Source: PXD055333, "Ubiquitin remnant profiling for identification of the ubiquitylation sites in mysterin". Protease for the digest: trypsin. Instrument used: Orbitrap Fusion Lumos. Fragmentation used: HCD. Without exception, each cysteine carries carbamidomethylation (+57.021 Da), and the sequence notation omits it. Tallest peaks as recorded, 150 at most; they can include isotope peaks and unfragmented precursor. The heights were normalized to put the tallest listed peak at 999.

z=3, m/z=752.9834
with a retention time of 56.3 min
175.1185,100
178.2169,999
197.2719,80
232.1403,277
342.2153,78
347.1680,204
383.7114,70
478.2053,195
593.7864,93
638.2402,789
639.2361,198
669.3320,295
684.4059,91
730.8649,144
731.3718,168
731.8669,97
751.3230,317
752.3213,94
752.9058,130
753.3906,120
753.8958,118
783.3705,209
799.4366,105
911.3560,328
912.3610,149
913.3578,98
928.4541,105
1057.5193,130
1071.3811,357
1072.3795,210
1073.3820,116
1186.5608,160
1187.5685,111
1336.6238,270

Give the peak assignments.
175.1185 [y1], 232.1403 [y2], 342.2153 [b2], 347.1680 [y3], 478.2053 [y4], 593.7864 [b9^2], 638.2402 [y5], 684.4059 [b5], 751.3230 [y6], 752.3213 [y6 13C], 799.4366 [b6], 911.3560 [y7], 912.3610 [y7 13C], 913.3578 [y7 13C2], 1057.5193 [b8], 1071.3811 [y8], 1072.3795 [y8 13C], 1073.3820 [y8 13C2], 1186.5608 [b9], 1187.5685 [b9 13C]

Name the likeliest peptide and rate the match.
VK[+114.0429]QLTDEEECCICMDGR (prob. 99%)

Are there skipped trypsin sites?
Missed cleavages: none.

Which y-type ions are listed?
y1, y2, y3, y4, y5, y6, y7 and y8.